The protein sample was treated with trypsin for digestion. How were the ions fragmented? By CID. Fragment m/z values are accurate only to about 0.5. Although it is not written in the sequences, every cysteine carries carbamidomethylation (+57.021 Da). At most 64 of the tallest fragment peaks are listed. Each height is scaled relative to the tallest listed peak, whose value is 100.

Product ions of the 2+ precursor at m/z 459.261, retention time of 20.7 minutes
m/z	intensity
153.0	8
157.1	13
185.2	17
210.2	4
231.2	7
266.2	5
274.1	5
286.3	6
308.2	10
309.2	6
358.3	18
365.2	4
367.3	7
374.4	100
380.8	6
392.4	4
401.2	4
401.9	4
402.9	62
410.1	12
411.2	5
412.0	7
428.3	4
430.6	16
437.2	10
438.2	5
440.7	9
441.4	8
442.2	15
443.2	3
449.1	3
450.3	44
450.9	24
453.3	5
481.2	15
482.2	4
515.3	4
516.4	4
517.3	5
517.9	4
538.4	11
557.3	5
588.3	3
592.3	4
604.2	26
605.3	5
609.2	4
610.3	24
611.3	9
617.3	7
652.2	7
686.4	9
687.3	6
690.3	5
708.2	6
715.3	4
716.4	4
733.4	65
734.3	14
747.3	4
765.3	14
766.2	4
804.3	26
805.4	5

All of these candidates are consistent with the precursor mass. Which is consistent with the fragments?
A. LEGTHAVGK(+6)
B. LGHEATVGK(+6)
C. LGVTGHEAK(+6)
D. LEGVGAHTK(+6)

Choose B, LGHEATVGK(+6).

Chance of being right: 99%
Annotation:
* 410.1 = y4+
* 481.2 = y5+
* 610.3 = y6+
* 374.4 = y7++
* 804.3 = y8+
* 402.9 = y8++
* 308.2 = b3+
* 437.2 = b4+
* 609.2 = b6+
* 708.2 = b7+
* 765.3 = b8+
* 592.3 = y6-H2O+
* 690.3 = b7-H2O+
* 450.3 = p-H2O++
* 482.2 = y5+ isotope
* 611.3 = y6+ isotope
* 766.2 = b8+ isotope
* 805.4 = y8+ isotope